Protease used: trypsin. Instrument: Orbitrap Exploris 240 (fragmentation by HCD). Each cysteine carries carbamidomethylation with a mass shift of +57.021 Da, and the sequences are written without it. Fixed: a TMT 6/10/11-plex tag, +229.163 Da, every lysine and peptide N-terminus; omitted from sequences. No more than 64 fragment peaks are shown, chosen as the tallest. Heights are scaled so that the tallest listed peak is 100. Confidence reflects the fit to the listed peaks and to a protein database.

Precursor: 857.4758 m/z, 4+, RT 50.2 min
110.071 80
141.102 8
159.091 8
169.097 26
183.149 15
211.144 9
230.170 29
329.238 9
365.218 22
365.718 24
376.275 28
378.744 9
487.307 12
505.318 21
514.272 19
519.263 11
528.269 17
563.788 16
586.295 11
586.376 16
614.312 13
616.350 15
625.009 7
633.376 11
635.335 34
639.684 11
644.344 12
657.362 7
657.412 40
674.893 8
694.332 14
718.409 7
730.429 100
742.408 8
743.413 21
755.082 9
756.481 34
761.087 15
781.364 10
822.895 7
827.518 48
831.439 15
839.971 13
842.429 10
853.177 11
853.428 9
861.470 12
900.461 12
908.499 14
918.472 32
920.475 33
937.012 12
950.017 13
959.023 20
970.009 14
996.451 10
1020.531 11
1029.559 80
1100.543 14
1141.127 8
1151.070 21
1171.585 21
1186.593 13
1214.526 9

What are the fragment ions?
y1 +K = 376.275, y2 +E = 505.318, y3 +Q = 633.376, y4 +P = 730.429, y4++ = 365.718, y5 +M = 861.470, y7 +PA = 1029.559, b1 +V = 329.238, b3 +SA = 487.307, b4 +V = 586.376, b5 +A = 657.412, b6 +V = 756.481, b7 +A = 827.518, b12++ = 674.893, b13++ +S = 718.409, b16++ +SVG = 839.971, b17++ +H = 908.499, b18++ +T = 959.023, b18+++ = 639.684, y3-NH3 = 616.350, b18-H2O++ = 950.017, b22-H2O++ = 1141.127, internal AP-CO = 141.102, internal AP = 169.097, internal PI-CO = 183.149, internal PI = 211.144, immonium H = 110.071, tag ion = 230.170

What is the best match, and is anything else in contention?
  VSAVAVAPTSVHSSVGHTPIATVPAMPQEK [very high, 99%]

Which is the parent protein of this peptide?
Ribosome-binding protein 1 (Rrbp1, Q99PL5), residues 102 to 131.

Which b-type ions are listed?
b1, b3, b4, b5, b6, b7, b12, b13, b16, b17 and b18.

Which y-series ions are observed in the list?
y1, y2, y3, y4, y5 and y7.

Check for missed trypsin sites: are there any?
There are none.